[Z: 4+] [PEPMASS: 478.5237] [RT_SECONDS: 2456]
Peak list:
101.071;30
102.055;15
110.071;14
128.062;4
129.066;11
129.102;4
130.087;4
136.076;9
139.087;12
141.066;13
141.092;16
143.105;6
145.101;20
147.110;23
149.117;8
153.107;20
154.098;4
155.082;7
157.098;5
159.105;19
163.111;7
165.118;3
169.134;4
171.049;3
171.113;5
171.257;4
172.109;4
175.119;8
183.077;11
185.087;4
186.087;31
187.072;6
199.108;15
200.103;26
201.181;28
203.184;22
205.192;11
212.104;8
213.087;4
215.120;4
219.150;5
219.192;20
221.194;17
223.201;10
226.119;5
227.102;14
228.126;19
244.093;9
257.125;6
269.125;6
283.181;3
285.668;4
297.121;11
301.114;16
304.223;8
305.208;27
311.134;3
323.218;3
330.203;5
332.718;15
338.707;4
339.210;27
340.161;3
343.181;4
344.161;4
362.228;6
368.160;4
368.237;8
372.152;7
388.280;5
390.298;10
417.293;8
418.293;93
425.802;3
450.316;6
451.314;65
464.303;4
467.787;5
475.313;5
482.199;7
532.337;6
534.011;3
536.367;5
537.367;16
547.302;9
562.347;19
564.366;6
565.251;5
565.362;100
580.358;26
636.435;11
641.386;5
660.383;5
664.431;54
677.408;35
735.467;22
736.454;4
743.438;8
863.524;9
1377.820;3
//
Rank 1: [iTRAQ8plex]-LFVAQAGGADPEK[iTRAQ8plex], very high
Intensity explained: 49%
Backbone bonds with an ion: 8 of 12
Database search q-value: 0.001
Neutral mass: 1910.066 Da
Order not fixed by the main ion series: A6-D10
Fragment annotation: {"451.314": "y1", "580.358": "y2", "677.408": "y3", "339.210": "y3²⁺", "418.293": "b1", "565.362": "b2", "664.431": "b3", "735.467": "b4", "863.524": "b5", "562.347": "y2-H2O", "660.383": "y3-NH3", "330.203": "y3-H2O²⁺", "390.298": "a1", "537.367": "a2", "636.435": "a3", "186.087": "AGG internal", "244.093": "GAD internal", "301.114": "GGAD internal", "101.071": "Imm-Q", "102.055": "Imm-E", "305.208": "whole tag"}

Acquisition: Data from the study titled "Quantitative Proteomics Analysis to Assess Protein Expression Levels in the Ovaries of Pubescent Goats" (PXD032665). Species of origin: Capra hircus. Sample details: strain: Anhui white goat; material: ovary; itraq mix: prepubertal and pubertal ovaries. The protease here was trypsin. Measured on Q Exactive HF.